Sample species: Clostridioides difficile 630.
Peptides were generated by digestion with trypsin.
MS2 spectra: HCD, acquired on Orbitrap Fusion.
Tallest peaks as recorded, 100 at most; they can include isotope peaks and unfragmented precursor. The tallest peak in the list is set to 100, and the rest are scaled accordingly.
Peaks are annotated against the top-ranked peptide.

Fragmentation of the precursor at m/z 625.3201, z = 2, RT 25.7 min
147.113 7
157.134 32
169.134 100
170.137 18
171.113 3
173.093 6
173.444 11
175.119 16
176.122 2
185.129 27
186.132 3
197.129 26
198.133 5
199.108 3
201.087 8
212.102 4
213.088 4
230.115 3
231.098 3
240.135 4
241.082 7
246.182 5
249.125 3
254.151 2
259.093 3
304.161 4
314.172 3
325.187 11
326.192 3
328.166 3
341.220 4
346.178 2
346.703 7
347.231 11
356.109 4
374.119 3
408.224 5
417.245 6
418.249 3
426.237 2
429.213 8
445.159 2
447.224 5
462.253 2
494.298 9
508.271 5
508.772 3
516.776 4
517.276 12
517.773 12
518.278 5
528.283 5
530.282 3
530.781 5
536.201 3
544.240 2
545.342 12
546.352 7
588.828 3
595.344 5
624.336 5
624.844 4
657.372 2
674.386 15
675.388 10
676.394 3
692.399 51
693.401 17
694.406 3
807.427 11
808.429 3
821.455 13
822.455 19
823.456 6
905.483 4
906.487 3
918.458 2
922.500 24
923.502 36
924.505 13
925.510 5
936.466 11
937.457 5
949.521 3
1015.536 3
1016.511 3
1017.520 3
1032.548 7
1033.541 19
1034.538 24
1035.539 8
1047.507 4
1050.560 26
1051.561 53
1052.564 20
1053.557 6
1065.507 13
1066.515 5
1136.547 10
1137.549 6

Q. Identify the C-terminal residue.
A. Lysine, written K.

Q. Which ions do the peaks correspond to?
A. 147.113 (y1), 157.134 (a2), 185.129 (b2), 186.132 (b2 isotope), 246.182 (y2), 314.172 (b3), 328.166 (int. PTF-18), 346.178 (int. PTF), 346.703 (y6^2), 347.231 (y3), 356.109 (int. EED-18), 374.119 (int. EED), 445.159 (int. AEED), 447.224 (int. PTFT), 494.298 (y4), 595.344 (y5), 674.386 (y6-18), 675.388 (y6-18 isotope), 676.394 (y6-18 2nd isotope), 692.399 (y6), 693.401 (y6 isotope), 694.406 (y6 2nd isotope), 807.427 (y7), 808.429 (y7 isotope), 918.458 (y8-18), 936.466 (y8), 1047.507 (y9-18), 1065.507 (y9), 1066.515 (y9 isotope), 1136.547 (y10), 1137.549 (y10 isotope)

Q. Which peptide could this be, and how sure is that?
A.
1) LAEEDPTFTVK (prob. 99%)

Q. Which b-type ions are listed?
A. b2 and b3.

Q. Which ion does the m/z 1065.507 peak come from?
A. Identity of m/z 1065.507: y9 - the last 9 residues (EEDPTFTVK), charge 1+.

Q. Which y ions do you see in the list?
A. y1, y2, y3, y4, y5, y6, y7, y8, y9 and y10.

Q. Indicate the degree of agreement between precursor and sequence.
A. Since the calculated m/z is 625.3192, the error works out to +1.5 ppm.